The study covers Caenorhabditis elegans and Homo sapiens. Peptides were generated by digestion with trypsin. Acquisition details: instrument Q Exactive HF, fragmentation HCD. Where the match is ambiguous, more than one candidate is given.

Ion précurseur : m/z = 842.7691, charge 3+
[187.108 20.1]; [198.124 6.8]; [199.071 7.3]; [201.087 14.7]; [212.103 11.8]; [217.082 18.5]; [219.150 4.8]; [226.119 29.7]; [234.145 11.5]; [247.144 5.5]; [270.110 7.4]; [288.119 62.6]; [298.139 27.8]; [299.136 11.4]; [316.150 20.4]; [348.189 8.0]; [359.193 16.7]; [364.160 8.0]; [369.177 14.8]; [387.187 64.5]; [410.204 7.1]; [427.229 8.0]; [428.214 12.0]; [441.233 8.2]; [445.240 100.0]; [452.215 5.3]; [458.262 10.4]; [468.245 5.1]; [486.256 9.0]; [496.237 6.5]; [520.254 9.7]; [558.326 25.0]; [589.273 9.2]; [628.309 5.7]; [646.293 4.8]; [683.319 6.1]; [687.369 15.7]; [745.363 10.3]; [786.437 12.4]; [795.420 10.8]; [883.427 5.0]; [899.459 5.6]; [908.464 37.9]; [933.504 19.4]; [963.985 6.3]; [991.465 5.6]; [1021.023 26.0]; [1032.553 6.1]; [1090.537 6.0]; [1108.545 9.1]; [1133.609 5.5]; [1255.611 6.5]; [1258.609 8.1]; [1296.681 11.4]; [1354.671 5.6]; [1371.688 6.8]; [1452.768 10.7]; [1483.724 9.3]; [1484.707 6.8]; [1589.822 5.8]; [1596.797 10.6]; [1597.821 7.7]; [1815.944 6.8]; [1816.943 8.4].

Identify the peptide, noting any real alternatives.
VSEAVPQPEHGVYTVFVELPNSK [99%]

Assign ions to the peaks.
y(2) = 234.15, y(3) = 348.19, y(4) = 445.24, y(5) = 558.33, y(6) = 687.37, y(7) = 786.44, y(8) = 933.50, y(10) = 1133.61, y(11) = 1296.68, y(13) = 1452.77, y(14) = 1589.82, y(14)^2 = 795.42, y(16) = 1815.94, y(16)^2 = 908.46, y(18)^2 = 1021.02, b(2) = 187.11, b(3) = 316.15, b(4) = 387.19, b(5) = 486.26, y(4)-H2O = 427.23, y(4)-NH3 = 428.21, y(16)-H2O^2 = 899.46, y(17)-NH3^2 = 963.99, b(3)-H2O = 298.14, b(4)-H2O = 369.18, b(5)-H2O = 468.25, a(4) = 359.19, a(5) = 458.26, PQ-CO internal = 198.12, SE-H2O internal = 199.07, EA internal = 201.09, PN internal = 212.10, SE internal = 217.08, VF-CO internal = 219.15, PQ internal = 226.12, VF internal = 247.14, SEA-H2O internal = 270.11, SEA internal = 288.12, PNS internal = 299.14, PEH internal = 364.16, PQPE internal = 452.22, PEHGV internal = 520.25, PQPEH internal = 589.27, PQPEHG internal = 646.29, PEHGVY internal = 683.32, y(16) iso1 = 1816.94

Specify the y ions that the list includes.
y2, y3, y4, y5, y6, y7, y8, y10, y11, y13, y14, y16 and y18.